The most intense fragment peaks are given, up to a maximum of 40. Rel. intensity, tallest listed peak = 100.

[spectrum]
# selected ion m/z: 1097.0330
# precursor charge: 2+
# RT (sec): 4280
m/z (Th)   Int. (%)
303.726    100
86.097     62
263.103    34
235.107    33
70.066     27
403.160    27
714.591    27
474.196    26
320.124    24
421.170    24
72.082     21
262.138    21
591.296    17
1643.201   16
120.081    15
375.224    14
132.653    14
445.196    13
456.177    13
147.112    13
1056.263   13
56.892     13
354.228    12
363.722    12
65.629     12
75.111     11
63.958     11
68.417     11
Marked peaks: y1+ +K at 147.112; y2+ +D at 262.138; y3+ +I at 375.224; y5+ +DT at 591.296; b2+ +DF at 263.103; b3+ +G at 320.124; b4+ +T at 421.170; b4-H2O+ at 403.160; b5-H2O+ at 474.196; a2+ at 235.107; Imm-V at 72.082; Imm-L/I at 86.097; Imm-F at 120.081
Possible sequences: {"DFGTAENADLEVVLQDTIDK": "90%"}
Mods: none; Precursor mass error: +1.4 ppm; Cleavages seen: 7 of 19; Residues the ladder does not order: D1-F2, A5-Q15, D16-T17

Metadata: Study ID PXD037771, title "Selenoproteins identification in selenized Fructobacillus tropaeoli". This sample is of Fructobacillus tropaeoli origin. Sample details: strain: CRL 2034; material: cell-free extract; medium: MRSf; time: 24 h growth; extract: size-exclusion chromatography selenium peak fraction, trypsin digest. Proteins were cut into peptides with trypsin. Note that the data were acquired on Q Exactive HF with HCD fragmentation.